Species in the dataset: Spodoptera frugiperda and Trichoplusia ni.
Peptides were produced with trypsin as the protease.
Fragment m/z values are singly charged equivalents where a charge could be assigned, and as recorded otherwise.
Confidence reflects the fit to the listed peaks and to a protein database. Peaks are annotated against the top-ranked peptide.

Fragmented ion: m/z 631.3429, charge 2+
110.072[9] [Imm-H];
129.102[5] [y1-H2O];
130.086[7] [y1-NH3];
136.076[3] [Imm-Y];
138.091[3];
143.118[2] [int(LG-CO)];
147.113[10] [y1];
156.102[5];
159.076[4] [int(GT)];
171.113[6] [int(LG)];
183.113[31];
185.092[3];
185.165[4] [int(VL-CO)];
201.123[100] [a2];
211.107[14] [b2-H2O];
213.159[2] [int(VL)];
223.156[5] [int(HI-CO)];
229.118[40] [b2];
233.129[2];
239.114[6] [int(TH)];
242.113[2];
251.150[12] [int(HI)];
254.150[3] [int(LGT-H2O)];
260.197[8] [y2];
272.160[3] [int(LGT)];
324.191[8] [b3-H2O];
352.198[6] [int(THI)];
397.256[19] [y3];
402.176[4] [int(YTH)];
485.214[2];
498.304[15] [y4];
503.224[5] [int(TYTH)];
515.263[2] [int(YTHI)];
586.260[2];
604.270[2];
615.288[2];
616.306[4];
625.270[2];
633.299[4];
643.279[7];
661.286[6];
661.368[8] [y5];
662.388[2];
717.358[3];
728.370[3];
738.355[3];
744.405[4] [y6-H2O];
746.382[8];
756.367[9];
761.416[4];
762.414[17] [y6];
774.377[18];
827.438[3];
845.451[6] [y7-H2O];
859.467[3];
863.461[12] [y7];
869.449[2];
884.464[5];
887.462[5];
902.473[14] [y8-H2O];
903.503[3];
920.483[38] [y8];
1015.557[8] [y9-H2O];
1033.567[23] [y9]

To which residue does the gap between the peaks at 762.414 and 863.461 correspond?
The distance between the peaks is 101.047, which fits the residue mass of threonine (T), 101.048.

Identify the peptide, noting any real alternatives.
EVLGTTYTHIK - 99%

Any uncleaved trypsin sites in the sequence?
Missed sites: 0.